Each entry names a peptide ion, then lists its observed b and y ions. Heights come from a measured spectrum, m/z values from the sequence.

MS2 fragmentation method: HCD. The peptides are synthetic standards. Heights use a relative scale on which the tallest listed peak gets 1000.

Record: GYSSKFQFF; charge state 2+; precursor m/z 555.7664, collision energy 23
picco 166.086 int. 530 = y1
picco 221.092 int. 410 = b2
picco 308.124 int. 130 = b3
picco 313.155 int. 430 = y2
picco 395.156 int. 10 = b4
picco 399.693 int. 60 = b7^2
picco 441.213 int. 30 = y3
picco 445.724 int. 60 = y7^2
picco 473.227 int. 120 = b8^2
picco 523.251 int. 40 = b5
picco 527.256 int. 30 = y8^2
picco 588.282 int. 40 = y4
picco 670.320 int. 50 = b6
picco 716.377 int. 80 = y5
picco 798.378 int. 520 = b7
picco 803.409 int. 230 = y6
picco 890.441 int. 1000 = y7
picco 945.446 int. 480 = b8

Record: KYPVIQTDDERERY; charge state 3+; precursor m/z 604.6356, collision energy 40
picco 182.081 int. 60 = y1
picco 292.166 int. 120 = b2
picco 312.167 int. 40 = y4^2
picco 338.182 int. 120 = y2
picco 376.688 int. 360 = y5^2
picco 434.201 int. 200 = y6^2
picco 467.225 int. 60 = y3
picco 491.715 int. 20 = y7^2
picco 542.239 int. 60 = y8^2
picco 606.268 int. 160 = y9^2
picco 623.326 int. 40 = y4
picco 662.810 int. 520 = y10^2
picco 712.344 int. 340 = y11^2
picco 752.369 int. 240 = y5
picco 760.871 int. 1000 = y12^2
picco 842.402 int. 120 = y13^2
picco 867.396 int. 60 = y6
picco 1083.470 int. 40 = y8

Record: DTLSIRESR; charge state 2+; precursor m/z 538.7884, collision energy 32
picco 175.119 int. 85 = y1
picco 217.082 int. 106 = b2
picco 262.151 int. 447 = y2
picco 374.209 int. 21 = y6^2
picco 391.194 int. 21 = y3
picco 430.751 int. 43 = y7^2
picco 481.275 int. 1000 = y8^2
picco 530.282 int. 298 = b5
picco 686.383 int. 21 = b6
picco 815.426 int. 149 = b7
picco 902.458 int. 21 = b8

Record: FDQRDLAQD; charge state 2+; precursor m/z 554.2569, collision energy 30
picco 134.045 int. 270 = y1
picco 262.103 int. 280 = y2
picco 263.103 int. 210 = b2
picco 333.140 int. 80 = y3
picco 423.709 int. 60 = b7^2
picco 547.262 int. 100 = b4
picco 662.289 int. 170 = b5
picco 775.373 int. 460 = b6
picco 845.411 int. 100 = y7
picco 846.410 int. 1000 = b7

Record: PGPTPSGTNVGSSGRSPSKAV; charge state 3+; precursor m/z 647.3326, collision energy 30
picco 118.086 int. 40 = y1
picco 155.081 int. 140 = b2
picco 189.123 int. 150 = y2
picco 252.134 int. 40 = b3
picco 317.218 int. 30 = y3
picco 353.182 int. 250 = b4
picco 450.235 int. 20 = b5
picco 488.265 int. 20 = y10^2
picco 501.303 int. 10 = y5
picco 516.775 int. 50 = y11^2
picco 537.267 int. 10 = b6
picco 566.309 int. 20 = y12^2
picco 594.288 int. 10 = b7
picco 623.331 int. 20 = y13^2
picco 673.855 int. 20 = y14^2
picco 676.831 int. 10 = b15^2
picco 695.336 int. 20 = b8
picco 702.365 int. 50 = y15^2
picco 720.347 int. 20 = b16^2
picco 745.882 int. 80 = y16^2
picco 794.408 int. 1000 = y17^2
picco 801.458 int. 30 = y8
picco 809.379 int. 120 = b9
picco 812.390 int. 100 = b18^2
picco 844.932 int. 90 = y18^2
picco 876.437 int. 190 = b19^2
picco 888.490 int. 30 = y9
picco 893.458 int. 90 = y19^2
picco 908.447 int. 20 = b10
picco 911.956 int. 10 = b20^2
picco 921.969 int. 180 = y20^2
picco 965.469 int. 10 = b11
picco 975.522 int. 30 = y10
picco 1032.543 int. 120 = y11
picco 1131.612 int. 10 = y12

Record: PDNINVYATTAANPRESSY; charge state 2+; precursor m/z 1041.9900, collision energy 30
picco 182.081 int. 20 = y1
picco 213.087 int. 180 = b2
picco 269.113 int. 20 = y2
picco 327.130 int. 330 = b3
picco 440.214 int. 200 = b4
picco 554.257 int. 480 = b5
picco 641.289 int. 50 = y5
picco 653.325 int. 530 = b6
picco 738.342 int. 750 = y6
picco 799.900 int. 20 = b15^2
picco 816.389 int. 100 = b7
picco 852.385 int. 350 = y7
picco 864.421 int. 20 = b16^2
picco 887.426 int. 70 = b8
picco 907.937 int. 20 = b17^2
picco 923.422 int. 350 = y8
picco 951.453 int. 20 = b18^2
picco 988.473 int. 30 = b9
picco 994.459 int. 360 = y9
picco 1089.521 int. 10 = b10
picco 1095.506 int. 430 = y10
picco 1160.558 int. 30 = b11
picco 1196.554 int. 670 = y11
picco 1231.595 int. 30 = b12
picco 1267.591 int. 780 = y12
picco 1345.638 int. 30 = b13
picco 1430.655 int. 1000 = y13
picco 1529.723 int. 170 = y14
picco 1643.766 int. 60 = y15

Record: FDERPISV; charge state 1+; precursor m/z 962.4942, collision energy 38
picco 205.118 int. 70 = y2
picco 263.103 int. 260 = b2
picco 318.202 int. 30 = y3
picco 392.145 int. 80 = b3
picco 415.255 int. 190 = y4
picco 548.246 int. 290 = b4
picco 571.356 int. 180 = y5
picco 700.399 int. 1000 = y6
picco 758.383 int. 30 = b6

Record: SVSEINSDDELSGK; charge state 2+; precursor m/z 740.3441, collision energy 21
picco 147.113 int. 30 = y1
picco 187.108 int. 550 = b2
picco 204.134 int. 160 = y2
picco 274.140 int. 170 = b3
picco 291.166 int. 320 = y3
picco 403.182 int. 470 = b4
picco 404.250 int. 90 = y4
picco 516.266 int. 350 = b5
picco 533.293 int. 50 = y5
picco 539.257 int. 130 = y10^2
picco 603.778 int. 40 = y11^2
picco 630.309 int. 110 = b6
picco 647.294 int. 1000 = y12^2
picco 648.320 int. 70 = y6
picco 696.828 int. 30 = y13^2
picco 717.341 int. 50 = b7
picco 763.347 int. 150 = y7
picco 832.368 int. 30 = b8
picco 850.379 int. 350 = y8
picco 947.395 int. 60 = b9
picco 964.422 int. 930 = y9
picco 1076.438 int. 20 = b10
picco 1077.506 int. 360 = y10
picco 1189.522 int. 50 = b11
picco 1206.548 int. 110 = y11
picco 1276.554 int. 60 = b12
picco 1293.580 int. 450 = y12

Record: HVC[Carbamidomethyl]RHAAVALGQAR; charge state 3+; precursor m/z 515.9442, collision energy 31
picco 175.119 int. 70 = y1
picco 237.135 int. 200 = b2
picco 272.664 int. 20 = y5^2
picco 277.137 int. 10 = b4^2
picco 345.666 int. 70 = b5^2
picco 381.185 int. 330 = b6^2
picco 416.703 int. 530 = b7^2
picco 431.236 int. 240 = y4
picco 466.238 int. 310 = b8^2
picco 497.283 int. 20 = y10^2
picco 501.756 int. 310 = b9^2
picco 544.320 int. 260 = y5
picco 553.266 int. 50 = b4
picco 558.298 int. 60 = b10^2
picco 575.334 int. 40 = y11^2
picco 586.809 int. 20 = b11^2
picco 615.357 int. 410 = y6
picco 650.838 int. 20 = b12^2
picco 655.349 int. 1000 = y12^2
picco 690.325 int. 20 = b5
picco 704.883 int. 760 = y13^2
picco 714.426 int. 250 = y7
picco 761.362 int. 10 = b6
picco 785.463 int. 190 = y8
picco 832.399 int. 20 = b7
picco 856.500 int. 50 = y9
picco 931.468 int. 20 = b8

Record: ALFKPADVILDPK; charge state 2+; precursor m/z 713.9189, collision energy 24
picco 147.113 int. 40 = y1
picco 185.128 int. 110 = b2
picco 244.166 int. 1000 = y2
picco 332.197 int. 110 = b3
picco 359.193 int. 40 = y3
picco 460.292 int. 40 = b4
picco 472.277 int. 30 = y4
picco 484.277 int. 10 = y9^2
picco 548.324 int. 110 = y10^2
picco 585.361 int. 20 = y5
picco 621.858 int. 160 = y11^2
picco 628.382 int. 10 = b6
picco 678.400 int. 30 = y12^2
picco 684.429 int. 50 = y6
picco 743.409 int. 60 = b7
picco 799.456 int. 10 = y7
picco 842.477 int. 40 = b8
picco 870.493 int. 20 = y8
picco 955.561 int. 50 = b9
picco 967.546 int. 830 = y9
picco 1068.645 int. 40 = b10
picco 1095.641 int. 70 = y10
picco 1183.672 int. 760 = b11
picco 1242.709 int. 50 = y11

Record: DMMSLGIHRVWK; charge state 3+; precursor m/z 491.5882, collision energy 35
picco 147.113 int. 680 = y1
picco 247.075 int. 380 = b2
picco 333.192 int. 200 = y2
picco 363.214 int. 180 = y5^2
picco 378.115 int. 30 = b3
picco 419.756 int. 50 = y6^2
picco 432.261 int. 60 = y3
picco 448.267 int. 540 = y7^2
picco 504.809 int. 300 = y8^2
picco 548.325 int. 900 = y9^2
picco 588.362 int. 200 = y4
picco 613.845 int. 1000 = y10^2
picco 679.365 int. 50 = y11^2
picco 725.421 int. 530 = y5
picco 838.505 int. 70 = y6
picco 895.526 int. 440 = y7
picco 1008.610 int. 100 = y8
picco 1095.642 int. 90 = y9